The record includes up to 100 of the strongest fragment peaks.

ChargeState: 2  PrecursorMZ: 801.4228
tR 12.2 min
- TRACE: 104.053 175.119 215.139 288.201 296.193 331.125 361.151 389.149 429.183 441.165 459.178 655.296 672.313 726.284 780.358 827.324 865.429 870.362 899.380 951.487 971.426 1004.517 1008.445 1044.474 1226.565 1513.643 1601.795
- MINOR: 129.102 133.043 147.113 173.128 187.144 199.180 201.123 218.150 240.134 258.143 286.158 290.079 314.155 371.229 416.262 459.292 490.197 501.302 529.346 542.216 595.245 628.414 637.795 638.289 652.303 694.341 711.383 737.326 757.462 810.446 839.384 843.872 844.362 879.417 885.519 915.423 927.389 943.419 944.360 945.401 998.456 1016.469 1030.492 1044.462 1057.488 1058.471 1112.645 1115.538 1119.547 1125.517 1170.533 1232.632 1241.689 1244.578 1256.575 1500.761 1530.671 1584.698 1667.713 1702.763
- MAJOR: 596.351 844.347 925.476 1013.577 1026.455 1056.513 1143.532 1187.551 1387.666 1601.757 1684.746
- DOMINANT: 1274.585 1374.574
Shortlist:
- SLC[+57.0215]EVQQEVLQLR (prob. 90%)
Chemical formula: C67H116N20O23S | Precursor error: +4.2 ppm | Share of listed intensity explained: 14% | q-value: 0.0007 | Observed mass: 1600.831 Da | Order taken from the database: S1-L2
Peak assignments:
175.119: y1
288.201: y2
416.262: y3
529.346: y4
628.414: y5
757.462: y6
885.519: y7
1013.577: y8
1112.645: y9
1241.689: y10
201.123: b2
361.151: b3
490.197: b4
173.128: a2
133.043: imm(C(cam))

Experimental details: The proteins had been digested by trypsin. MS used: Orbitrap Fusion Lumos.